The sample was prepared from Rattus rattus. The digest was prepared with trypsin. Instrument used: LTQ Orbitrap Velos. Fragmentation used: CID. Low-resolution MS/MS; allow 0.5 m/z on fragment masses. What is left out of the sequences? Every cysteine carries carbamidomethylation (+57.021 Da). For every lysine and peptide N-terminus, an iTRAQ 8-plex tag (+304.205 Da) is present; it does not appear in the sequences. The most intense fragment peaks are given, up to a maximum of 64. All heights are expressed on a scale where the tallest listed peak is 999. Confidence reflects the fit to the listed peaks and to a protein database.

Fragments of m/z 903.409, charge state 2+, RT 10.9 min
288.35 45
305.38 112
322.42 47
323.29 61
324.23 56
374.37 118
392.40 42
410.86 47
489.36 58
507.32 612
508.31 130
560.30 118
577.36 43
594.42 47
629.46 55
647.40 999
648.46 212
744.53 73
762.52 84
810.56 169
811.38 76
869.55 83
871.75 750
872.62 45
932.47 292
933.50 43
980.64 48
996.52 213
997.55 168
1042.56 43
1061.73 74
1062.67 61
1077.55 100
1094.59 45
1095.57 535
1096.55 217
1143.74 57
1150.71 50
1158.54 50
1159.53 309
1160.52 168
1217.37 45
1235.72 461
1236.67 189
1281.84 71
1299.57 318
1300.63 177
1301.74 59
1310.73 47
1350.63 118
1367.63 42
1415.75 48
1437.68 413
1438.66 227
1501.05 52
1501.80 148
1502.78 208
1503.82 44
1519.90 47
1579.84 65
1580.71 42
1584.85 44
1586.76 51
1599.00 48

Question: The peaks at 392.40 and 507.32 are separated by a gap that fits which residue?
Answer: For a gap of 114.92, the match is aspartate (D), with residue mass 115.03.

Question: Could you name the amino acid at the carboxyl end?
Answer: Residue: arginine (R).

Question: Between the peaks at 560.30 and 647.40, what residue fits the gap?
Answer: The residue mass of serine (S) is 87.03, which matches the gap of 87.10.

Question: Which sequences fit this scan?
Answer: SDSSESM[Oxidation]DSGAGSIR [confident, 99%]

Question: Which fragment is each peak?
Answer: y7 = 647.40, b2 = 507.32, y13 = 1299.57, b8 = 1159.53, y10 = 996.52, y7 iso1 = 648.46, y13 iso1 = 1300.63, b5 = 810.56, b8 iso1 = 1160.52, y10 iso1 = 997.55, b2 iso1 = 508.31, y6 = 560.30, y8 = 762.52, a6 = 869.55, b5 iso1 = 811.38, y8-H2O = 744.53, b2-H2O = 489.36, y7-H2O = 629.46, b3 = 594.42, y2 = 288.35, b3-NH3 = 577.36, b1 = 392.40

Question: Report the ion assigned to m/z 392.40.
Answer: The signal at m/z 392.40 is annotated b1: the first residue (S), charge 1+.